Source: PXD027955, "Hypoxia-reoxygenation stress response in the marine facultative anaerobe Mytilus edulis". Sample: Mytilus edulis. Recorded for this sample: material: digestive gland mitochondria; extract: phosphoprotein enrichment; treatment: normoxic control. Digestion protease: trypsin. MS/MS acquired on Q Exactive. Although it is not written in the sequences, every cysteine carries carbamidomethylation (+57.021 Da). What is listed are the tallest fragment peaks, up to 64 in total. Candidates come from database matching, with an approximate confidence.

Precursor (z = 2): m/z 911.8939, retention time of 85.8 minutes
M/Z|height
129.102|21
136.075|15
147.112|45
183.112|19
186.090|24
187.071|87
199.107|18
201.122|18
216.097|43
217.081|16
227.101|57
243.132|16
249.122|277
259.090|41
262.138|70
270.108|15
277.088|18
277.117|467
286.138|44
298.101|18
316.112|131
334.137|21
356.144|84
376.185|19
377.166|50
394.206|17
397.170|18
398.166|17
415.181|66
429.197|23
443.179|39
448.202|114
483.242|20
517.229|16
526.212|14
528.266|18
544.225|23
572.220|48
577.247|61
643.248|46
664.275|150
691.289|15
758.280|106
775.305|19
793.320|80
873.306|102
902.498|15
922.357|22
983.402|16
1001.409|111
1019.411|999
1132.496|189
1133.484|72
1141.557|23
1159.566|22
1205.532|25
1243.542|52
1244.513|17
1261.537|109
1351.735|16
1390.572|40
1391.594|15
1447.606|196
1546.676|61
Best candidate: FEVGEELPEESEADDK
Reliability: high, 99%
Runners-up: none close
Mods: none; Elemental formula: C77H115N17O34; Error: -3.3 ppm; Explained intensity: 81%; Bonds covered: 14 of 15; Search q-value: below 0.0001; Precursor neutral mass: 1821.773 Da; Residues whose order the peaks leave open: F1-E2
Fragment matches: 129.102 = y1-H2O, 147.112 = y1, 187.071 = internal GE, 199.107 = internal PE-CO, 217.081 = internal ES, 227.101 = internal PE, 243.132 = internal EL, 249.122 = a2, 259.090 = internal EE, 262.138 = y2, 277.117 = b2, 286.138 = internal EVG, 298.101 = internal GEE-H2O, 316.112 = internal GEE, 356.144 = internal PEE, 376.185 = b3, 377.166 = y3, 415.181 = internal EVGE, 429.197 = internal GEEL, 448.202 = y4, 572.220 = internal PEESE, 577.247 = y5, 664.275 = y6, 691.289 = b6, 775.305 = y7-H2O, 793.320 = y7, 922.357 = y8, 1001.409 = y9-H2O, 1019.411 = y9, 1132.496 = y10, 1244.513 = y11-NH3, 1261.537 = y11, 1390.572 = y12, 1447.606 = y13, 1546.676 = y14